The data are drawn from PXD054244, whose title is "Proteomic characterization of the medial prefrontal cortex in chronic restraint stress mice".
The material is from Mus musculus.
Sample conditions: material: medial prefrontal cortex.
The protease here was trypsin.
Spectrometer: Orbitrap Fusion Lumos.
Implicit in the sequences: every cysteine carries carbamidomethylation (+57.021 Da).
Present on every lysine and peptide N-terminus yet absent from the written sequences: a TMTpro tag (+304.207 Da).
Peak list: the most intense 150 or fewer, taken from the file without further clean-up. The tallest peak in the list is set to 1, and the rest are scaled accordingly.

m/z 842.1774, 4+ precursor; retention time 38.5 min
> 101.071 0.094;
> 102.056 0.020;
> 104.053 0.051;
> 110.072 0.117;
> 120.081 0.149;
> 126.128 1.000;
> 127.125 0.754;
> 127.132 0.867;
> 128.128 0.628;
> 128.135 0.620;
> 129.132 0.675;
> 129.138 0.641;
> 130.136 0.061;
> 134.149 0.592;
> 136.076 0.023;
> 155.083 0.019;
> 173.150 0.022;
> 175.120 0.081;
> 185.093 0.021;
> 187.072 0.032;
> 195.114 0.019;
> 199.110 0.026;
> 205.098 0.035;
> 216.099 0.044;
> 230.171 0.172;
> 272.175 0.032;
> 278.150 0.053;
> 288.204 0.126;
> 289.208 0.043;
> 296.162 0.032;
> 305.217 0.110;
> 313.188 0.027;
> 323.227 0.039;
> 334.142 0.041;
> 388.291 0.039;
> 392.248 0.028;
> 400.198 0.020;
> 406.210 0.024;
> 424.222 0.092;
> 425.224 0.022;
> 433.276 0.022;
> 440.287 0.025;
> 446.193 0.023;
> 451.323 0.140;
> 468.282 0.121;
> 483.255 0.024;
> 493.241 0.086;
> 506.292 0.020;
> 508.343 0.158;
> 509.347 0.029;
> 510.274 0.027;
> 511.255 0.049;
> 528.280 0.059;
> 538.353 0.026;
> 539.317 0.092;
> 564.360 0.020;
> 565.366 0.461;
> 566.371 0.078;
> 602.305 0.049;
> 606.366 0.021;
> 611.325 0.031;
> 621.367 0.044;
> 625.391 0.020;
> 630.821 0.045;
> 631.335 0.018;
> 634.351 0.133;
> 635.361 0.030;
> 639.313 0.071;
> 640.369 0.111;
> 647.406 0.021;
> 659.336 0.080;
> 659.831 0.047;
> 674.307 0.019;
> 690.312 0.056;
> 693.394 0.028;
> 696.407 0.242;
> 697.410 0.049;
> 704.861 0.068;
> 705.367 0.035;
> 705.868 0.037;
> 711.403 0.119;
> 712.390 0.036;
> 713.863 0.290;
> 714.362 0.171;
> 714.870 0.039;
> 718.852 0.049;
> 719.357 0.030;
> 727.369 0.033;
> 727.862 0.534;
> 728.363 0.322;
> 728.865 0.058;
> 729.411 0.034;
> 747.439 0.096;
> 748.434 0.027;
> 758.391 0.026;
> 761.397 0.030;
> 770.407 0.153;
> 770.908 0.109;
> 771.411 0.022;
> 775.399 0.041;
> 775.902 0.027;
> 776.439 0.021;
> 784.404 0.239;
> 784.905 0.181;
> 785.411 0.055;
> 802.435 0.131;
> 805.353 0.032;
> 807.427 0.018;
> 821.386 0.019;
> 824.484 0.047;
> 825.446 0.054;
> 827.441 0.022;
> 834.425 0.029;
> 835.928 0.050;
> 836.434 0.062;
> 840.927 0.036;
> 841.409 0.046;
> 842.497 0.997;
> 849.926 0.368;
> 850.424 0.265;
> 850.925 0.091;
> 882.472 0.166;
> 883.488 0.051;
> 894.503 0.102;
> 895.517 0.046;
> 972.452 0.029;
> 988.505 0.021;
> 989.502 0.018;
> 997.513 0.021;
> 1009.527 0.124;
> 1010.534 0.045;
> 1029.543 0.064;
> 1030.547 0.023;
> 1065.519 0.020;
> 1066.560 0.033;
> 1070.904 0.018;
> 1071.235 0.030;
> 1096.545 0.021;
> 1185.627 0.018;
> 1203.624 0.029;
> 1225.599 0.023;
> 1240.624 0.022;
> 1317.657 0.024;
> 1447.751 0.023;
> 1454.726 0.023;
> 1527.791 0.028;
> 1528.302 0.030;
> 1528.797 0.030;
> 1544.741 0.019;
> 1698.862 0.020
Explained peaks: reporter 126.128 | reporter 127.132 | reporter 127.125 | reporter 129.132 | reporter 129.138 | reporter 128.128 | reporter 128.135 | reporter 134.149 | b11++ 727.862 | y3 565.366 | b13++ 849.926 | b11++ M+1 728.363 | b13++ M+1 850.424 | y4 696.407 | b12++ 784.404 | b12++ M+1 784.905 | y6 882.472 | y2 508.343 | imm F 120.081 | y1 451.323 | b6 1009.527 | imm H 110.072 | whole tag 305.217 | imm Q 101.071 | int PPTQ 424.222 | b13++ M+2 850.925 | b10++ 659.336 | y3 M+1 566.371 | int PPTQSQ 639.313 | y7 1029.543 | reporter 130.136 | b11++ M+2 728.865 | b12++ M+2 785.411 | y5 825.446 | int PPT-H2O 278.150 | imm M 104.053 | b11-H2O++ 718.852 | b8++ 602.305 | y4 M+1 697.410 | int PPTQS 511.255 | b9++ 630.821 | b6 M+1 1010.534 | int QS 216.099 | b12-H2O++ 775.399 | int FGE 334.142 | int FG 205.098 | b7 1066.560 | int PPT 296.162 | int GE 187.072 | b11-H2O++ M+1 719.357 | y2 M+1 509.347 | b25+++ 972.452 | b8 1203.624 | y13++ 834.425 | b1 392.248 | b12-H2O++ M+1 775.902 | int PT 199.110 | b10 1317.657 | y7 M+1 1030.547 | b11 1454.726 | int PPTQ M+1 425.224 | b16++ 997.513 | b16-H2O++ 988.505 | b18-NH3++ 1096.545 | b13 1698.862 | imm E 102.056 | int PP 195.114
Leading candidate: SDQLFNGHGGHIMPPTQSQFGEMGGK
Conf.: 99%
Runners-up: none
Mods: only the fixed ones
Precursor mass error: +6.7 ppm
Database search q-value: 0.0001
Protein: MI domain-containing protein (Eif4g2, Q3U9U9)
Organism: Mus musculus
Observed mass: 3364.680 Da
Order not shown by the fragments: D2-N6, P14-T16, Q17-Q19